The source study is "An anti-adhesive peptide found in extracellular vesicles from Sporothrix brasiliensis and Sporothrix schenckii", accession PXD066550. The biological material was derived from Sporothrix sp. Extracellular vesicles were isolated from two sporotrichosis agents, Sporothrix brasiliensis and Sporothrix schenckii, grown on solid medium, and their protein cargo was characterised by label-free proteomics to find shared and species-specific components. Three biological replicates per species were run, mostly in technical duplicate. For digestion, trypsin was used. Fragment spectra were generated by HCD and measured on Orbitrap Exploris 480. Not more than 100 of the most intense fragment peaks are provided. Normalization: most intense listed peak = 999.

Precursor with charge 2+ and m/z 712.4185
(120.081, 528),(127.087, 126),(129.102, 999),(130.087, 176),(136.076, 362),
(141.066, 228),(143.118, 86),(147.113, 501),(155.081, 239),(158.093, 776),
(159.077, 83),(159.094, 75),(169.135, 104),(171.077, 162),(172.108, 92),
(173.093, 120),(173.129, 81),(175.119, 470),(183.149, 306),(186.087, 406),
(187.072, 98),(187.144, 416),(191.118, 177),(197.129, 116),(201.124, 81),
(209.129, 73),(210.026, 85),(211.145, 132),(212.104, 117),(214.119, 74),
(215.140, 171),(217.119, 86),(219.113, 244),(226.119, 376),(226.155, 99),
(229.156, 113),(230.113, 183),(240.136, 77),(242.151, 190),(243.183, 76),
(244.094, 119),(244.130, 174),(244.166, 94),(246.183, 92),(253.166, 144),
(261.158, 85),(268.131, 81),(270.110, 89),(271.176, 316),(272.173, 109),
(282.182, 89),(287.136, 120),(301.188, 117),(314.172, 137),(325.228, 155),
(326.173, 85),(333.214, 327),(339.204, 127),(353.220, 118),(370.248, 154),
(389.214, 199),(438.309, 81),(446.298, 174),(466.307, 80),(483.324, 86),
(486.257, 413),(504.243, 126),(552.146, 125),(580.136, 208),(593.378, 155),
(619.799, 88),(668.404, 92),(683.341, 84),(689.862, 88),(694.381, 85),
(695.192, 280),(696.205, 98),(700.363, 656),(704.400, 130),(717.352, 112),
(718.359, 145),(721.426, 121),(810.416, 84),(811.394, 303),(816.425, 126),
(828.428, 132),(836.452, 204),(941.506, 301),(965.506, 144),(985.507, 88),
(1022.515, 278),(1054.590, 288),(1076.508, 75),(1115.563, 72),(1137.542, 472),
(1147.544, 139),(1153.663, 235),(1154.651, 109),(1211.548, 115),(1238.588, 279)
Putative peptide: [+43.0058]-KVVIIQPVDAGNK
Probability correct: 50%
Next best: K[+43.0058]VVIIQPVDAGNK (confidence 40%)
The fragments leave the site open.
Fragment matches (top candidate): 147.113: y1+; 261.158: y2+; 389.214: y4+; 504.243: y5+; 700.363: y7+; 828.428: y8+; 941.506: y9+; 1054.590: y10+; 1153.663: y11+; 172.108: b1+; 271.176: b2+; 370.248: b3+; 483.324: b4+; 129.102: y1-H2O+; 130.087: y1-NH3+; 244.130: y2-NH3+; 683.341: y7-NH3+; 810.416: y8-H2O+; 811.394: y8-NH3+; 253.166: b2-H2O+; 353.220: b3-NH3+; 466.307: b4-NH3+; 243.183: a2+; 244.094: internal DAG; 339.204: internal IQP